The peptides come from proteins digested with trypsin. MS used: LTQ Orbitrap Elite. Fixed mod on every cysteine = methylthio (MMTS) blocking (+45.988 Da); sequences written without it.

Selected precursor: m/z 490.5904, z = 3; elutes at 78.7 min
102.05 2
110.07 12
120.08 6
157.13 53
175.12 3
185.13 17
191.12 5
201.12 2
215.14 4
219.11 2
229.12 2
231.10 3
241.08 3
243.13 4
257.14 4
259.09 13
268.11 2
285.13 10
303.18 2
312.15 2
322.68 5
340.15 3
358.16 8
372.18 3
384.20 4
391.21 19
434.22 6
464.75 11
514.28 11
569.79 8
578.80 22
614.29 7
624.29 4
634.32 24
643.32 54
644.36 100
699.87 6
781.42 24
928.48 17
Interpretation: ALEEVFHPIMQR, 99%
Modified residues: none
Calculated monoisotopic mass: 1468.7497 Da
Error: -0.2 ppm
Share of listed intensity explained: 95%
Backbone bonds with an ion: 10 of 11
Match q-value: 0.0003
Neutral mass: 1468.749 Da
Matched peaks:
102.05 2 Imm-E
110.07 12 Imm-H
120.08 6 Imm-F
157.13 53 a_2
175.12 3 y_1
185.13 17 b_2
191.12 5 unassigned
201.12 2 internal EV-CO
215.14 4 internal LE-CO
219.11 2 unassigned
229.12 2 internal EV
231.10 3 internal EE-CO
241.08 3 internal EE-H2O
243.13 4 internal LE
257.14 4 internal FH-CO
259.09 13 internal EE
268.11 2 unassigned
285.13 10 internal FH
303.18 2 y_2
312.15 2 unassigned
322.68 5 y_5²⁺
340.15 3 internal EEV-H2O
358.16 8 internal EEV
372.18 3 internal LEE
384.20 4 internal VFH
391.21 19 y_6²⁺
434.22 6 y_3
464.75 11 y_7²⁺
514.28 11 y_8²⁺
569.79 8 y_9-H2O²⁺
578.80 22 y_9²⁺
614.29 7 unassigned
624.29 4 unassigned
634.32 24 y_10-H2O²⁺
643.32 54 y_10²⁺
644.36 100 y_5
699.87 6 y_11²⁺
781.42 24 y_6
928.48 17 y_7